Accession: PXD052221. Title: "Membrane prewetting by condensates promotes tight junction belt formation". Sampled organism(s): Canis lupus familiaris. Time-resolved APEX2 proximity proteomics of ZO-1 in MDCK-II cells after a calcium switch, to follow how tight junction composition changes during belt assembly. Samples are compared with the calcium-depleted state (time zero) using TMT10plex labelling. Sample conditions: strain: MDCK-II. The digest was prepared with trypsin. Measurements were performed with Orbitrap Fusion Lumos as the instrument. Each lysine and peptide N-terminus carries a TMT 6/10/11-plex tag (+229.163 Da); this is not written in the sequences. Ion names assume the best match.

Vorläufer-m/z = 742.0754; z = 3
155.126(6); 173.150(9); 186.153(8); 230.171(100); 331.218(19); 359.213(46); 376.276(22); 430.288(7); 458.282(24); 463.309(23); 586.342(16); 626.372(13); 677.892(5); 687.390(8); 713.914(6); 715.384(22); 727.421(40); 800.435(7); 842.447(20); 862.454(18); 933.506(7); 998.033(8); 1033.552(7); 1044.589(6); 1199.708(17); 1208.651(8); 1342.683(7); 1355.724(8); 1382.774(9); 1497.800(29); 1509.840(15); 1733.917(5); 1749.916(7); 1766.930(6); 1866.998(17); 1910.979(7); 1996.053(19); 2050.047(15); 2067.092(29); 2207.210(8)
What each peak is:
376.276 y1
463.309 y2
626.372 y3
727.421 y4
842.447 y5
1199.708 y6
1509.840 y8
1766.930 y10
933.506 y11^2+
359.213 b1
458.282 b2
586.342 b3
715.384 b4
862.454 b5
1382.774 b7
1497.800 b8
1749.916 y10-NH3
331.218 a1
430.288 a2
687.390 a4
230.171 cleaved tag
Best candidate: EVQEFYKDTYSK, probability 99%
Modifications: only the fixed ones
Formula: C94[13C]12H161N18[15N]3O30
Monoisotopic mass: 2223.2032 Da
Explained intensity: 72%
Bonds covered: 11 of 11
Source protein: Tetraspanin (CD9, A0A8C0TCZ9)
Location: 142-153
Species: Canis lupus
Measured neutral mass: 2223.204 Da